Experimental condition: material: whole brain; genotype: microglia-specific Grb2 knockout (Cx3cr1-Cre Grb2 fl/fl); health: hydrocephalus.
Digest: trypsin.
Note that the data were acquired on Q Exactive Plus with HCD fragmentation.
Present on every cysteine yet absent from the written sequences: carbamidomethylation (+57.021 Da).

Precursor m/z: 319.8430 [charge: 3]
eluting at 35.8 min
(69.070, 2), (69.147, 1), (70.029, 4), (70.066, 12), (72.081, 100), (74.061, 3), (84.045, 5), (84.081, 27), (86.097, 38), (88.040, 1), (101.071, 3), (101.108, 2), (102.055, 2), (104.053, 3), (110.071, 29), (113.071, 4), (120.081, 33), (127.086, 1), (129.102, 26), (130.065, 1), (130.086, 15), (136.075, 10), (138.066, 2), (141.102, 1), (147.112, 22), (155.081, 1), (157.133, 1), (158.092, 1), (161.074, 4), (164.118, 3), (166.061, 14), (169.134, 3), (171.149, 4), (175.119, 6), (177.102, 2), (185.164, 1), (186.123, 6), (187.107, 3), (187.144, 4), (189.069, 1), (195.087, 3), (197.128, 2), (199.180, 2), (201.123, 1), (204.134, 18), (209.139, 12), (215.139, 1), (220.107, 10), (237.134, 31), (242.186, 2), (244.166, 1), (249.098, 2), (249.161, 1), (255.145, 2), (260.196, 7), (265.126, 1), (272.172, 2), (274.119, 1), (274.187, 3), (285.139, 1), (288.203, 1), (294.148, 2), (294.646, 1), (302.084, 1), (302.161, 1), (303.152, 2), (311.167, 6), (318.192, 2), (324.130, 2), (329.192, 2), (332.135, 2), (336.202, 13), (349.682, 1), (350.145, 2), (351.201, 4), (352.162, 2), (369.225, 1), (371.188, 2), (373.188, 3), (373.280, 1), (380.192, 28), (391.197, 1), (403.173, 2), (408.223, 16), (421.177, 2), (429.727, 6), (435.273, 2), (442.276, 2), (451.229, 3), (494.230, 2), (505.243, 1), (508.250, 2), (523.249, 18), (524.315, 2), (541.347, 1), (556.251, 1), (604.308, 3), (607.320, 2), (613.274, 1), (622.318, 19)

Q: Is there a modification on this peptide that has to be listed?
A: Modified: yes (deamidation on N5).

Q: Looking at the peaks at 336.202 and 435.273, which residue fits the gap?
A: The gap amounts to 99.071; the matching residue is valine (V) at residue mass 99.068.

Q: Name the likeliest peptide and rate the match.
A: VVHVN[Deamidated]GFGK [0.99]

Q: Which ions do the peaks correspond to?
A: 72.081 -> V immonium, 74.061 -> y1++, 84.081 -> K-NH3 immonium, 101.108 -> K immonium, 110.071 -> H immonium, 120.081 -> F immonium, 129.102 -> y1-H2O, 130.086 -> y1-NH3, 147.112 -> y1, 171.149 -> a2, 186.123 -> y2-H2O, 187.107 -> y2-NH3, 204.134 -> y2, 209.139 -> internal VH-CO, 237.134 -> internal VH, 303.152 -> y6-NH3++, 318.192 -> b3-H2O, 336.202 -> b3, 351.201 -> y3, 352.162 -> internal HVN[Deamidated], 380.192 -> y7++, 391.197 -> y4-NH3, 408.223 -> y4, 429.727 -> y8++, 435.273 -> b4, 451.229 -> internal VHVN[Deamidated], 523.249 -> y5, 607.320 -> b6, 622.318 -> y6

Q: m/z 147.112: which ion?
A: The signal at m/z 147.112 is annotated y1: the last residue (K), charge 1+.

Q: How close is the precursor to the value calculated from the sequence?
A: Calculated m/z: 319.8433; error: -0.8 ppm.

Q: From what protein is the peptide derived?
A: Dihydrolipoyl dehydrogenase, mitochondrial (Dld, O08749), residues 147 to 155.

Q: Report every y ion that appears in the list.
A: y1, y2, y3, y4, y5, y6, y7 and y8.